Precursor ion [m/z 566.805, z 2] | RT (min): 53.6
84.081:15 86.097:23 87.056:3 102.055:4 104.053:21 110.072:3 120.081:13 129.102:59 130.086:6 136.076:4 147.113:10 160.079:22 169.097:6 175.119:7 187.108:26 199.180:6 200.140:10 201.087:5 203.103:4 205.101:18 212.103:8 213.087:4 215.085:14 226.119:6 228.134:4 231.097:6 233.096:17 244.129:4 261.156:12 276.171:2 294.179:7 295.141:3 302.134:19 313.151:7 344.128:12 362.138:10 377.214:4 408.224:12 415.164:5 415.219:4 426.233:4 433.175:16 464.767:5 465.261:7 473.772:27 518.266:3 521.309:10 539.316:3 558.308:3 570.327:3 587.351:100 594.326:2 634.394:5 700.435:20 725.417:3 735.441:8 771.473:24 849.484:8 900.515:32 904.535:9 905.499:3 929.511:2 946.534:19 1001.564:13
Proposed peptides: {"MTEALPITTR": "99%"}
PTMs: none
Formula: C48H85N13O16S
Theoretical neutral mass: 1131.5958 Da
Intensity explained: 52%
Bonds covered: 7 of 9
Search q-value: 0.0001
Labelled peaks: imm(L/I) = 86.097; imm(E) = 102.055; imm(M) = 104.053; y1 = 175.119; internal EA = 201.087; internal TT = 203.103; a2 = 205.101; internal TE-H2O = 213.087; b2-H2O = 215.085; internal TE = 231.097; b2 = 233.096; y5(2+) = 294.179; internal TEA = 302.134; b3-H2O = 344.128; b3 = 362.138; y3 = 377.214; b4-H2O = 415.164; internal TEAL = 415.219; b4 = 433.175; y5-NH3 = 570.327; y5 = 587.351; y6 = 700.435; y7 = 771.473; y8 = 900.515; y9 = 1001.564

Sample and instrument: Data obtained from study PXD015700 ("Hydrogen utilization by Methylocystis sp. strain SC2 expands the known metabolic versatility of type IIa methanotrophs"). Organism of origin: Methylocystis hydrogenophila. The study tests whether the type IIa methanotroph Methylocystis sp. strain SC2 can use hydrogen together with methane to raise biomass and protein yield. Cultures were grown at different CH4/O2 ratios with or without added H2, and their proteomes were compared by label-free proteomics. Experimental condition: strain: SC2; material: cells. Protein cleavage by trypsin. Recorded on Q Exactive.